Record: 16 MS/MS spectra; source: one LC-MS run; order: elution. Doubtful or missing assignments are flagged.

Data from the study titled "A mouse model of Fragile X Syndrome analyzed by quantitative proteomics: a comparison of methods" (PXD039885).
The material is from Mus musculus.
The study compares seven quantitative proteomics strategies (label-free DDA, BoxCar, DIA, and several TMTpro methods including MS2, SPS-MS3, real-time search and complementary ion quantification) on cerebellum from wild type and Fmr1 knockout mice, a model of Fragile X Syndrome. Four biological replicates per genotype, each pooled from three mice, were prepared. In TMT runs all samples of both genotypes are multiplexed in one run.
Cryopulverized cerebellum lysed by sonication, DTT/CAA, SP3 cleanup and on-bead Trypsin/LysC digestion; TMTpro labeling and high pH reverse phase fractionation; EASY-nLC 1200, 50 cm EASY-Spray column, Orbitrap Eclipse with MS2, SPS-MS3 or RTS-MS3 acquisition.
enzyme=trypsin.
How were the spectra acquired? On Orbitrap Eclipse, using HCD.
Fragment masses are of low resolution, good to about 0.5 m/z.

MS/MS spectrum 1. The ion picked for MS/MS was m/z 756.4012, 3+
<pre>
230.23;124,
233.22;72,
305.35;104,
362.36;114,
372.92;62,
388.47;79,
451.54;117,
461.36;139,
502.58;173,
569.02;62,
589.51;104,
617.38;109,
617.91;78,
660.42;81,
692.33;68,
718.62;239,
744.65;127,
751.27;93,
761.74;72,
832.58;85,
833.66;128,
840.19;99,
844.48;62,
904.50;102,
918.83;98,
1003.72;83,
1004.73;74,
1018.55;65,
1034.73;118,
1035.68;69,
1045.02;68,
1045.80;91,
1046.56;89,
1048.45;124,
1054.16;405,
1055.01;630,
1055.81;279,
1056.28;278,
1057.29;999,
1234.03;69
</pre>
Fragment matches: 451.54: y1 +K[TMTpro], 761.74: y4 +PGR, 1003.72: y7 +GGQ, 502.58: y7++, 617.38: y9++ +TE, 718.62: y11++ +SD, 840.19: y14++ +AGN[Deamidated], 362.36: b1 +[TMTpro]-G, 461.36: b2 +V, 589.51: b3 +Q, 660.42: b4 +A, 832.58: b6 +GN[Deamidated], 1034.73: b8 +SD, 744.65: y4-NH3, 1035.68: b8 isotope
ID: [TMTpro]-GVQAGN[Deamidated]SDTEGGQPGRK[TMTpro]
ID confidence: high, 95%
Intensity explained: 29%
Protein: Apoptotic chromatin condensation inducer in the nucleus (Acin1, Q9JIX8)

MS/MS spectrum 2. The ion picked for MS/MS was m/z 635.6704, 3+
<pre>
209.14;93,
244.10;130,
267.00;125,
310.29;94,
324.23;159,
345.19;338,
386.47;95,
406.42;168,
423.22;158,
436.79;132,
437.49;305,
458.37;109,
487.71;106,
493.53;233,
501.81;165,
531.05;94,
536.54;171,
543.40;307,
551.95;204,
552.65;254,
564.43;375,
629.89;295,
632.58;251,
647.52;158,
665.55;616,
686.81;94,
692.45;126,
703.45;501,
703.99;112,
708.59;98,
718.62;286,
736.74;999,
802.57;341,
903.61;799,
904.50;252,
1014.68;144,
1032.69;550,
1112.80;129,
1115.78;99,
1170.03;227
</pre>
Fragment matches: 345.19: y3 +GLR, 632.58: y6 +TGE, 703.45: y7 +A, 802.57: y8 +V, 903.61: y9 +T, 1032.69: y10 +E, 406.42: b1 +[TMTpro]-T, 493.53: b2 +S, 564.43: b3 +A, 665.55: b4 +T, 736.74: b5 +A, 437.49: b6++ +H, 501.81: b7++ +E, 552.65: b8++ +T, 1014.68: y10-H2O, 647.52: b4-H2O, 718.62: b5-H2O, 543.40: b8-H2O++, 536.54: a3, 708.59: a5, 629.89: p-H2O+++, 904.50: y9 isotope
ID: [TMTpro]-TSATAHETVATGEGLR
ID confidence: very high, 99%
Intensity explained: 77%
Protein: Tripartite motif-containing protein 3 (Trim3, Q9R1R2)
Peptide ends: one end was not made by the enzyme

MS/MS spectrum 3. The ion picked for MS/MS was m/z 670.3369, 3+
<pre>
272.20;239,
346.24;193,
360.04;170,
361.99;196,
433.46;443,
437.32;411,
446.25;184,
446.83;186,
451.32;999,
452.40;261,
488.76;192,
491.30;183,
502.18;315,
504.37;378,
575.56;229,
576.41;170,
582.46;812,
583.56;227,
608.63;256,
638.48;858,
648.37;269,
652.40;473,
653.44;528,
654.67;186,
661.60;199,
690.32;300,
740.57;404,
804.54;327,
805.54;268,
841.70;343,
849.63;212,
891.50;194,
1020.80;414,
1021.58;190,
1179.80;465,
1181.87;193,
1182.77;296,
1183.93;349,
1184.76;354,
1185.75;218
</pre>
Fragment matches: 451.32: y1 +K[TMTpro], 582.46: y2 +M, 653.44: y3 +A, 740.57: y4 +S, 841.70: y5 +T, 504.37: b2 +[TMTpro]-QA, 575.56: b3 +A, 690.32: b4 +D, 804.54: b5 +N, 891.50: b6 +S, 446.25: b6++, 1020.80: b7 +E, 437.32: b6-H2O++, 502.18: b7-H2O++, 433.46: b1 or y1-H2O, 452.40: y1 isotope, 583.56: y2 isotope
ID: [TMTpro]-QAADNSEM[Oxidation]TSAMK[TMTpro] isolated at M+1
ID confidence: very high, 99%
Intensity explained: 52%
Protein: Transcriptional regulator ATRX (Atrx, Q61687)

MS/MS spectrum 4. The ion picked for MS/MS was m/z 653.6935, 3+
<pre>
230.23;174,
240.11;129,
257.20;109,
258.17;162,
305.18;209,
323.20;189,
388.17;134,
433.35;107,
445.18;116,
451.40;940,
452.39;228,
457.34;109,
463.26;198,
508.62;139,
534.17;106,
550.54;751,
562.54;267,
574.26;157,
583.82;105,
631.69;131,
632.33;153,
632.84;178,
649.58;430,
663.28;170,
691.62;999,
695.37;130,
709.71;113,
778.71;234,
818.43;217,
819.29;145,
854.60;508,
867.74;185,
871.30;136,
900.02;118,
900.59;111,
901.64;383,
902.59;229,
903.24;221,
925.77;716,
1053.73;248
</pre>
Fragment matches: 451.40: y1 +K[TMTpro], 550.54: y2 +V, 649.58: y3 +V, 778.71: y4 +E, 562.54: b3 +[TMTpro]-GAE, 691.62: b4 +E, 854.60: b5 +Y, 925.77: b6 +A, 1053.73: b7 +Q, 631.69: y3-H2O, 452.39: y1 isotope
ID: [TMTpro]-GAEEYAQQEVVK[TMTpro]
ID confidence: very high, 99%
Intensity explained: 54%
Protein: 2',3'-cyclic-nucleotide 3'-phosphodiesterase (Cnp, P16330)
Peptide ends: one end was not made by the enzyme

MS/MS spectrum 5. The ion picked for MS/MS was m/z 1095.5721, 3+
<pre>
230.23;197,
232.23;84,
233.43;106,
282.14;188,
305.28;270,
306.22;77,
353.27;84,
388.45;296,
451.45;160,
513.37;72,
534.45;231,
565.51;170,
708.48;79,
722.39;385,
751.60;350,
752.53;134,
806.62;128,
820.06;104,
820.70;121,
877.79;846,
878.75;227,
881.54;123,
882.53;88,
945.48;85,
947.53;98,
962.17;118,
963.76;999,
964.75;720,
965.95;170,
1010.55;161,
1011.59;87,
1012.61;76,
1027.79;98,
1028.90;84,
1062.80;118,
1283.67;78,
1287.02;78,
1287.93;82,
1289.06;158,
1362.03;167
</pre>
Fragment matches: 451.45: y1 +K[TMTpro], 565.51: y2 +N, 751.60: y4 +GE, 963.76: y6 +PD, 1062.80: y7 +V, 1362.03: y10 +PTT, 534.45: b3 +[TMTpro]-GGD, 881.54: b6 +MSE, 1010.55: b7 +E, 820.06: b10++ +K[TMTpro]PV, 877.79: b11++ +D, 1287.02: b20-NH3++, 882.53: b6 isotope, 964.75: y6 isotope, 1011.59: b7 isotope
ID: [TMTpro]-GGDMSEEK[TMTpro]PVDPAPTTVPDGENK[TMTpro] isolated at M+2
ID confidence: very high, 99%
Intensity explained: 56%
Protein: Thioredoxin-related transmembrane protein 2 (Tmx2, Q9D710)

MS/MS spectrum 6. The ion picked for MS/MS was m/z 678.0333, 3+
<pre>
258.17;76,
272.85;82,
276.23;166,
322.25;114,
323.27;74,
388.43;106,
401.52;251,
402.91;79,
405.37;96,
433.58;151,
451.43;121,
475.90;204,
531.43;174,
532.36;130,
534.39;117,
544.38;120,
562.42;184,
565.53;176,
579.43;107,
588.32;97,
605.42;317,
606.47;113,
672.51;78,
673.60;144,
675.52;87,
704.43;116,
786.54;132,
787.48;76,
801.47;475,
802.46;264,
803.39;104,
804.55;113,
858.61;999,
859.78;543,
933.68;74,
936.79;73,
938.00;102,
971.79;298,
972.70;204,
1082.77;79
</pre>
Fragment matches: 276.23: y2 +TR, 605.42: y5 +AEE, 704.43: y6 +V, 801.47: y7 +P, 401.52: y7++, 858.61: y8 +G, 562.42: b2 +K[TMTpro]E, 675.52: b3 +L, 804.55: b4 +E, 402.91: b4++, 933.68: b5 +E, 531.43: b6++ +Q, 258.17: y2-H2O, 544.38: b2-H2O, 786.54: b4-H2O, 405.37: y3 or a1, 534.39: y4 or a2, 588.32: y5-NH3 or b7++, 606.47: y5 isotope, 802.46: y7 isotope, 859.78: y8 isotope
ID: K[TMTpro]ELEEQLGPVAEETR
ID confidence: moderate, 65%
Could also be: [TMTpro]-KELEEQLGPVAEETR - very low, 30%
Localization is not certain.
Protein: Apolipoprotein E (Apoe, P08226)

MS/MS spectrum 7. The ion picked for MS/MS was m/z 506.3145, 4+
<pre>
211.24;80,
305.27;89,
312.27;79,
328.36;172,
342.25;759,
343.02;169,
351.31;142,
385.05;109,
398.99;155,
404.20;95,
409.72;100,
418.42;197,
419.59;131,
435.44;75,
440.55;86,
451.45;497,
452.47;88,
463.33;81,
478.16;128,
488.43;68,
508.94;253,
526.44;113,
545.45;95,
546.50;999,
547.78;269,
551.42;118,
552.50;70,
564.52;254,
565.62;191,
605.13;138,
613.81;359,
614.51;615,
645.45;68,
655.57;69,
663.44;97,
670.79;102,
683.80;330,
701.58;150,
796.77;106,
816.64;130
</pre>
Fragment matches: 451.45: y1 +K[TMTpro], 564.52: y2 +L, 701.58: y3 +H, 351.31: y3++, 816.64: y4 +D, 508.94: y6++ +TV, 613.81: y8++ +PL, 409.72: y8+++, 670.79: y9++ +L, 418.42: b1 +[TMTpro]-L, 546.50: b2 +Q, 342.25: b3++ +H, 796.77: b4 +L, 398.99: b4++, 605.13: y8-H2O++, 545.45: b7-H2O++, 655.57: a3, 452.47: y1 isotope
ID: [TMTpro]-LQHLPLTVDHLK[TMTpro]
ID confidence: very high, 99%
Intensity explained: 59%
Protein: Serine/threonine-protein phosphatase 1 regulatory subunit 10 (Ppp1r10, Q80W00)
Peptide ends: one end was not made by the enzyme

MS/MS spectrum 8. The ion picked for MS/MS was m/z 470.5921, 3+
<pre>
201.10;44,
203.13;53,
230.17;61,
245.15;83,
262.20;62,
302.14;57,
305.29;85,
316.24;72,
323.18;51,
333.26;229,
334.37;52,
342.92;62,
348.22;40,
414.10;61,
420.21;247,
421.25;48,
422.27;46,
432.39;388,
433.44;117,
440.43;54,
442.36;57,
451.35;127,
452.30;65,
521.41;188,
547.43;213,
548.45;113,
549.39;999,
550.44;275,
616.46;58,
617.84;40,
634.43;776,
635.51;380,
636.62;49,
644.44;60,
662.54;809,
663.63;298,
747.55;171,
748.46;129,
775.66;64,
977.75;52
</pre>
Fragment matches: 262.20: y2 +SR, 333.26: y3 +A, 432.39: y4 +V, 547.43: y5 +D, 634.43: y6 +S, 747.55: y7 +L, 420.21: b1 +[TMTpro]-D, 549.39: b2 +E, 662.54: b3 +I, 775.66: b4 +L, 977.75: b6 +SD, 617.84: b9++ +VAS, 245.15: y2-NH3, 316.24: y3-NH3, 616.46: y6-H2O, 644.44: b3-H2O, 521.41: a2, 421.25: b1 isotope, 433.44: y4 isotope, 550.44: b2 isotope, 635.51: y6 isotope, 663.63: b3 isotope
ID: [TMTpro]-DEILSDVASR isolated at M+1
ID confidence: very high, 99%
Intensity explained: 82%
Protein: Cysteine protease ATG4B (Atg4b, Q8BGE6)

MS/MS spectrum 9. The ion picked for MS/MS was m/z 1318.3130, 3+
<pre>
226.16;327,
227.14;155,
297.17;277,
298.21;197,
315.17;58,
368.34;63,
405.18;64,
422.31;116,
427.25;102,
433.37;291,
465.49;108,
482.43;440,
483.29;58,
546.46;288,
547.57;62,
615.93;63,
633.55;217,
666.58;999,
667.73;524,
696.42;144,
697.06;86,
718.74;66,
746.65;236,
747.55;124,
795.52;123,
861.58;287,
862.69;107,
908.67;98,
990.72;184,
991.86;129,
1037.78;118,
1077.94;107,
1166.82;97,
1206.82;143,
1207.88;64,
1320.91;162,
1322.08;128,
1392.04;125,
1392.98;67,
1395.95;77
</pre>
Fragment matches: 482.43: y4, 666.58: y6 +PS, 795.52: y7 +E, 908.67: y8 +L, 1037.78: y9 +E, 1395.95: y12 +TEQ, 433.37: b1 +[TMTpro]-Q, 546.46: b2 +I, 633.55: b3 +S, 746.65: b4 +I, 861.58: b5 +D, 990.72: b6 +E, 1206.82: b8 +SE, 1320.91: b9 +N, 1392.04: b10 +A, 368.34: y3-NH3, 465.49: y4-NH3, 718.74: a4, 483.29: y4 isotope, 547.57: b2 isotope, 667.73: y6 isotope, 747.55: b4 isotope, 862.69: b5 isotope, 991.86: b6 isotope, 1322.08: b9 isotope, 1392.98: b10 isotope
ID: [TMTpro]-QISIDESENAELPQAPEAENSTEQELEPSPPLR isolated at M+1
ID confidence: high, 95%
Intensity explained: 74%
Protein: Inositol 1,4,5-trisphosphate-gated calcium channel ITPR1 (Itpr1, P11881)

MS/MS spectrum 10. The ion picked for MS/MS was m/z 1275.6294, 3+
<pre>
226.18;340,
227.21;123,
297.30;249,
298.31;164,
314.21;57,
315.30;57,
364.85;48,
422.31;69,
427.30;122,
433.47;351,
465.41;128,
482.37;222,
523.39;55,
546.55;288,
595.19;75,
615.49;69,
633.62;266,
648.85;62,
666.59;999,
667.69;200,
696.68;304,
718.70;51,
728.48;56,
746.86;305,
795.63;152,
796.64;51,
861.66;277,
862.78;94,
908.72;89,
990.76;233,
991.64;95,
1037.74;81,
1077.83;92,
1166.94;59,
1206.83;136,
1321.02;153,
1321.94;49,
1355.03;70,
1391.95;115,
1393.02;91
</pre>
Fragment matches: 482.37: y4, 666.59: y6 +PS, 795.63: y7 +E, 908.72: y8 +L, 1037.74: y9 +E, 1166.94: y10 +E, 1355.03: y12 +ST, 433.47: b1 +[TMTpro]-Q, 546.55: b2 +I, 633.62: b3 +S, 746.86: b4 +I, 861.66: b5 +D, 990.76: b6 +E, 1077.83: b7 +S, 1206.83: b8 +E, 1391.95: b10 +NA, 696.68: b10++, 465.41: y4-NH3, 615.49: b3-H2O, 718.70: a4, 1321.02: b22-H2O++ or b9, 667.69: y6 isotope, 796.64: y7 isotope, 862.78: b5 isotope, 991.64: b6 isotope, 1393.02: b10 isotope
ID: [TMTpro]-QISIDESENAELPQAPEAENSTEELEPSPPLR isolated at M+1
ID confidence: very high, 98%
Intensity explained: 77%
Protein: Isoform 3 of Inositol 1,4,5-trisphosphate-gated calcium channel ITPR1 (Itpr1, P11881-3)

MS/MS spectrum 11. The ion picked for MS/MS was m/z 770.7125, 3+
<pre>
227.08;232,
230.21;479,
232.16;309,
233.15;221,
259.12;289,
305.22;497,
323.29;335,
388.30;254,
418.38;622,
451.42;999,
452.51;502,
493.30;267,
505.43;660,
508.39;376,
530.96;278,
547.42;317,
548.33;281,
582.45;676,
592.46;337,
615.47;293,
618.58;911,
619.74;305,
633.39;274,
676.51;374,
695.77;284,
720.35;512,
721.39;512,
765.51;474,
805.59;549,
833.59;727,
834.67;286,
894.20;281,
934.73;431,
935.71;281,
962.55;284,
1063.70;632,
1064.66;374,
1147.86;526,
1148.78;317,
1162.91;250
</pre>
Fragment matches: 232.16: y2 +GR, 418.38: y3 +W, 505.43: y4 +S, 633.39: y5 +Q, 720.35: y6 +S, 833.59: y7 +L, 962.55: y8 +E, 1147.86: y10 +GQ, 547.42: b2 +[TMTpro]-IE, 676.51: b3 +E, 805.59: b4 +E, 934.73: b5 +E, 1063.70: b6 +E, 1162.91: b7 +V, 894.20: b13-H2O++, 615.47: y5-H2O or y11-NH3++, 834.67: y7 isotope, 935.71: b5 isotope, 1064.66: b6 isotope, 1148.78: y10 isotope
ID: [TMTpro]-IEEEEEVGQELSQSWGR isolated at M+1
ID confidence: very high, 99%
Intensity explained: 49%
Protein: Inactive tyrosine-protein kinase PRAG1 (Prag1, Q571I4)

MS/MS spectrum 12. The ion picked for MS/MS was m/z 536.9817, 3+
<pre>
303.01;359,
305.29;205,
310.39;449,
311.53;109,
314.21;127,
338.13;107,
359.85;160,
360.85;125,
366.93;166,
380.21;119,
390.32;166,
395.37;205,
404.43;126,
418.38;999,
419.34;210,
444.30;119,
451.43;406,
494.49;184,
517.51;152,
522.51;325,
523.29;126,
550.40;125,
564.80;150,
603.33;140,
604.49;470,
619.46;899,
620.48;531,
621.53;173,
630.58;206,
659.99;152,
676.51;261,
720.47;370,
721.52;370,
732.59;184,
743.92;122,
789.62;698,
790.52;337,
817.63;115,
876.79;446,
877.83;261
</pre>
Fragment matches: 451.43: y3 +IYR, 522.51: y4 +A, 619.46: y5 +P, 310.39: y5++, 720.47: y6 +T, 418.38: b1 +[TMTpro]-L, 604.49: b2 +W, 732.59: b3 +Q, 789.62: b4 +G, 419.34: b1 isotope, 790.52: b4 isotope
ID: [TMTpro]-LWQGVTPAIYR isolated at M+1
ID confidence: very high, 99%
Intensity explained: 49%
Protein: Mitochondrial uncoupling protein 4 (Slc25a27, Q9D6D0)

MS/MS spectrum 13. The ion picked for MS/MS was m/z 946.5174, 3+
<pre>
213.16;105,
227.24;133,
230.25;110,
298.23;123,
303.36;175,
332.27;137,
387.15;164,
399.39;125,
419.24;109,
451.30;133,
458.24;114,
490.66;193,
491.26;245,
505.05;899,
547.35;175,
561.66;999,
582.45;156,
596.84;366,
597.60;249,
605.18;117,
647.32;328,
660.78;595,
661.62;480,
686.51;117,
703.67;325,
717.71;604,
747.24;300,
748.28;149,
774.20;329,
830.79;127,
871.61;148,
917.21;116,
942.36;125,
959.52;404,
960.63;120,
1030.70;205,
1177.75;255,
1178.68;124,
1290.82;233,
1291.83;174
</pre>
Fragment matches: 303.36: y2 +QR, 959.52: y8, 1030.70: y9 +A, 1177.75: y10 +F, 1290.82: y11 +L, 703.67: b3 +[TMTpro]-RLE, 871.61: b5 +PA, 505.05: b6++ +H, 596.84: b8++ +LA, 717.71: b10++ +QL, 774.20: b11++ +L, 830.79: b12++ +L, 686.51: b3-NH3, 561.66: y4 or b7++, 960.63: y8 isotope, 1178.68: y10 isotope, 1291.83: y11 isotope
ID: [TMTpro]-RLEPAHLAQLLLFAPDADEEQR isolated at M+1
ID confidence: very high, 99%
Intensity explained: 56%
Protein: Delphilin (Grid2ip, Q0QWG9)

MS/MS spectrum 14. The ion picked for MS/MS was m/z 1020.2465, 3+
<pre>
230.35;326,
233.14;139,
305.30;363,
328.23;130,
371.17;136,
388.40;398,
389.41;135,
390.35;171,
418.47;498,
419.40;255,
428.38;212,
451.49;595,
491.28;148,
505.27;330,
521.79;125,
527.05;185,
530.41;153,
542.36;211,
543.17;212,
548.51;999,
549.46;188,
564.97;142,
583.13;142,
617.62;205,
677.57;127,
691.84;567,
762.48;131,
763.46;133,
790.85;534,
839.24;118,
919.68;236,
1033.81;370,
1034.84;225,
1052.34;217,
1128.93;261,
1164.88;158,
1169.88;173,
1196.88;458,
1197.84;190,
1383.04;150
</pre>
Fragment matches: 451.49: y1 +K[TMTpro], 548.51: y2 +P, 491.28: y3++ +K[TMTpro], 1164.88: y5 +LA, 583.13: y5++, 418.47: b1 +[TMTpro]-L, 505.27: b2 +S, 919.68: b5 +WVE, 1033.81: b6 +N, 1196.88: b7 +Y, 1383.04: b8 +W, 530.41: y2-H2O, 390.35: a1, 691.84: b3 or b8++, 549.46: y2 isotope, 1034.84: b6 isotope, 1197.84: b7 isotope
ID: [TMTpro]-LSWVENYWPDDALLAK[TMTpro]PK[TMTpro] isolated at M+1
ID confidence: very high, 99%
Intensity explained: 53%
Protein: Lysine-specific demethylase PHF2 (Phf2, Q9WTU0)

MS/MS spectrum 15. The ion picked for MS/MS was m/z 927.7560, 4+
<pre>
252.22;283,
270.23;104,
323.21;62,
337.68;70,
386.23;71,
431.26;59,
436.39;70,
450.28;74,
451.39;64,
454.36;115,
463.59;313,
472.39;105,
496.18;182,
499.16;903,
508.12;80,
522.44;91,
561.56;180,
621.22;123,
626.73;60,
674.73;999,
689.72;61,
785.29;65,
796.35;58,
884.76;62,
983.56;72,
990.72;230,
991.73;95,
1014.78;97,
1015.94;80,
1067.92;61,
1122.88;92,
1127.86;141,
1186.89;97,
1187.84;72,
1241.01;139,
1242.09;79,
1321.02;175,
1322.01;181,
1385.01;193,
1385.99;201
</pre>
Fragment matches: 990.72: y9, 496.18: y9++, 1186.89: y11 +PV, 1385.01: y13 +PT, 561.56: b3 +[TMTpro]-AGQ, 674.73: b4 +I, 1014.78: b8, 508.12: b8++, 1127.86: b9 +L, 1241.01: b10 +L, 621.22: b10++, 884.76: b15++, 463.59: b7-H2O++, 499.16: b8-H2O++, 1321.02: b11-NH3, 991.73: y9 isotope, 1187.84: y11 isotope, 1242.09: b10 isotope, 1322.01: b11-NH3 isotope, 1385.99: y13 isotope
ID: [TMTpro]-AGQIPATALLPTMTPDGLAVTPTPVPVVGSQM[Oxidation]TR
ID confidence: high, 90%
Intensity explained: 73%
Protein: Splicing factor U2AF 65 kDa subunit (U2af2, P26369)
Peptide ends: one end was not made by the enzyme

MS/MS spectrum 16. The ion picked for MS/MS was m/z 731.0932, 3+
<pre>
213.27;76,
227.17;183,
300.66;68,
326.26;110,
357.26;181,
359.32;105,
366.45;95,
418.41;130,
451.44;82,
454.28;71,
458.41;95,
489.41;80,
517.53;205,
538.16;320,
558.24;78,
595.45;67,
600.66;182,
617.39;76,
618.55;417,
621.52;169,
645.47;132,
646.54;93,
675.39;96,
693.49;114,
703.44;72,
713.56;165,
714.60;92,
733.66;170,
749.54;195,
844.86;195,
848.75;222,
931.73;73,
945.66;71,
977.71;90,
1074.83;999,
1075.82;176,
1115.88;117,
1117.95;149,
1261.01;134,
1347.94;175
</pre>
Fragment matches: 359.32: y3 +ALR, 458.41: y4 +V, 621.52: y5 +Y, 749.54: y6 +Q, 848.75: y7 +V, 977.71: y8 +E, 1074.83: y9 +P, 538.16: y9++, 1261.01: y11 +GE, 1347.94: y12 +S, 418.41: b1 +[TMTpro]-L, 517.53: b2 +V, 618.55: b3 +T, 844.86: b5 +LL, 931.73: b6 +S, 1117.95: b8 +GE, 600.66: b3-H2O, 366.45: b4++ or y6-H2O++, 489.41: y8++ or a2, 1075.82: y9 isotope
ID: [TMTpro]-LVTLLSGEPEVQYVALR
ID confidence: very high, 99%
Intensity explained: 67%
Protein: AP-2 complex subunit beta (Ap2b1, Q9DBG3)
Peptide ends: one end was not made by the enzyme